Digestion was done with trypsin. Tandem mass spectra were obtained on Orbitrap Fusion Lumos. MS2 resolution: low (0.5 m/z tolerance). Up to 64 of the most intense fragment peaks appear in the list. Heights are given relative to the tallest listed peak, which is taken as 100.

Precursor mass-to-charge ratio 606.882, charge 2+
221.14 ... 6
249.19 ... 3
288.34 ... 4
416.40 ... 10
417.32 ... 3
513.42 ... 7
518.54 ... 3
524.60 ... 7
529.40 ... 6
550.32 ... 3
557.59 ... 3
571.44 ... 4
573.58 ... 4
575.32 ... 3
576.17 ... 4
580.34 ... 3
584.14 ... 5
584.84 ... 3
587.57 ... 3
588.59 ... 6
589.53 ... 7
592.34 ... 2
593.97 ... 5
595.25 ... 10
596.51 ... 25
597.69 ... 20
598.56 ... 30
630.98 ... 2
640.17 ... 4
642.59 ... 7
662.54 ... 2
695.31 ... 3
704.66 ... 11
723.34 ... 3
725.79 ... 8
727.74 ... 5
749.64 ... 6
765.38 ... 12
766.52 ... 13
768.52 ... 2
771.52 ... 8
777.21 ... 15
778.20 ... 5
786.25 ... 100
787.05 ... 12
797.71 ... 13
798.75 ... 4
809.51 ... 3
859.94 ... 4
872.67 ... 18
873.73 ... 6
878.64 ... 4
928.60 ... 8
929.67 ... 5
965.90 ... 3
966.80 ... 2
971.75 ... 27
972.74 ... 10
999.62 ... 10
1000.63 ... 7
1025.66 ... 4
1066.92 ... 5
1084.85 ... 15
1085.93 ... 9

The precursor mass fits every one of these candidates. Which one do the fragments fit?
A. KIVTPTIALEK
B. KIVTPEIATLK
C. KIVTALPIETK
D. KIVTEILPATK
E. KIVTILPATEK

D (KIVTEILPATK).

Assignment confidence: 0.99
Fragment assignments: 416.40 y4, 417.32 y4 isotope, 529.40 y5, 571.44 b5, 642.59 y6, 771.52 y7, 797.71 b7, 798.75 b7 isotope, 872.67 y8, 873.73 y8 isotope, 971.75 y9, 972.74 y9 isotope, 1084.85 y10, 1085.93 y10 isotope